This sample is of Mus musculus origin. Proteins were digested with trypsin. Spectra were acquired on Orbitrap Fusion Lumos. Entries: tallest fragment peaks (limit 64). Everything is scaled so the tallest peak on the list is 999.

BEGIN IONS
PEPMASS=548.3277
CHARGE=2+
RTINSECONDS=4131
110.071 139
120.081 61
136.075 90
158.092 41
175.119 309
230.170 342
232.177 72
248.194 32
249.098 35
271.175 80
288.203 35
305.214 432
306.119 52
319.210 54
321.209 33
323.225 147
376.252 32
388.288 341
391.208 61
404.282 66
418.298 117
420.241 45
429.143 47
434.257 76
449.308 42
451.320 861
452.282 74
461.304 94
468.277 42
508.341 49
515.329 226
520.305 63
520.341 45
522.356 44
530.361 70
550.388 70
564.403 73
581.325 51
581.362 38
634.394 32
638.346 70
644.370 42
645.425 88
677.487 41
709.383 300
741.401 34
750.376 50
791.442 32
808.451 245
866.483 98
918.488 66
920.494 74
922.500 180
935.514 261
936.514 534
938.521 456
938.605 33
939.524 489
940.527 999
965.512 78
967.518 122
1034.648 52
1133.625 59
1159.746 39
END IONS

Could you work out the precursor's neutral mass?
1094.641 Da, obtained as 2 × (m/z − 1.00728).

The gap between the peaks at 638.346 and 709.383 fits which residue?
gap=71.037; residue=alanine (A); residue mass=71.037

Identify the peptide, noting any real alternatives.
* [TMTpro]-FEGAVIR | firm, 99%

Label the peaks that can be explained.
175.119 → y1
288.203 → y2
515.329 → y5
644.370 → y6
452.282 → b1
581.325 → b2
638.346 → b3
709.383 → b4
808.451 → b5
158.092 → y1-NH3
271.175 → y2-NH3
120.081 → F immonium
305.214 → tag ion

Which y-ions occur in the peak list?
y1, y2, y5 and y6.

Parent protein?
MKIAA0187 protein (Bms1, Q6ZQH0), residues 1063 to 1069.